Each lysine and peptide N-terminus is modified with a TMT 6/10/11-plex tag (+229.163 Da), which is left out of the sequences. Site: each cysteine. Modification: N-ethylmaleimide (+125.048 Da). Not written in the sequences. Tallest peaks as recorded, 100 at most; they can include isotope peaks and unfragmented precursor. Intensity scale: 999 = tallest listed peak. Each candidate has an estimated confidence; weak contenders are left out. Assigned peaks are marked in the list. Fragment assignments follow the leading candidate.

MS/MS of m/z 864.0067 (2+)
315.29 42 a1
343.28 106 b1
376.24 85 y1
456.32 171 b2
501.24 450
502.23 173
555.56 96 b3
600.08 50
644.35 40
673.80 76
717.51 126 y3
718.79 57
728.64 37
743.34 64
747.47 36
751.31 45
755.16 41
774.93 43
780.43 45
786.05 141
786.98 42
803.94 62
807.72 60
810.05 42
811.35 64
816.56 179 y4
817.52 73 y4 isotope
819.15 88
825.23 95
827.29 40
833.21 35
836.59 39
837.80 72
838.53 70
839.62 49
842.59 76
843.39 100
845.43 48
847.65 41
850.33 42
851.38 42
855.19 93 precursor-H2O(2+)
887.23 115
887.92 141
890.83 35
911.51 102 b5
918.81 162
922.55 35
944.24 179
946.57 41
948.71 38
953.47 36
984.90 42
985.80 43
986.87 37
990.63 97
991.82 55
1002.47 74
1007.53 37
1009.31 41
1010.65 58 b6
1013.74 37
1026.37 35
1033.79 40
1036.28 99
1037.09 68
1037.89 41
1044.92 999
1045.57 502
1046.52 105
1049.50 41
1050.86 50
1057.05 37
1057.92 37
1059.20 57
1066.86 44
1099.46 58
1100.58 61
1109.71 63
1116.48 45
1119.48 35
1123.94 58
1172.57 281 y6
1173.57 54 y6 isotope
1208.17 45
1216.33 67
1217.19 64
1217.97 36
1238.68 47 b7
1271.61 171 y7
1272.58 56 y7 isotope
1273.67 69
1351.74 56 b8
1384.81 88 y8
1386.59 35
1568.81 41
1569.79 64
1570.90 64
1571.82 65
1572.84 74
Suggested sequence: LLVCQVCIK [firm]
PTMs: only the fixed ones; Chemical formula: C73[13C]8H137N15[15N]2O19S2; Monoisotopic mass: 1725.9927 Da; Intensity explained: 22%; Cleavages seen: 7 of 8; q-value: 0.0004; From protein: cGMP-inhibited 3',5'-cyclic phosphodiesterase 3B (Pde3b, Q61409); Organism: Mus musculus; Order not fixed by the main ion series: C4-Q5

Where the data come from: The sample material stems from Mus musculus. The sample was digested using trypsin. For these measurements the instrument was LTQ Orbitrap Velos and fragmentation was done by CID. MS2 resolution: low (0.5 m/z tolerance).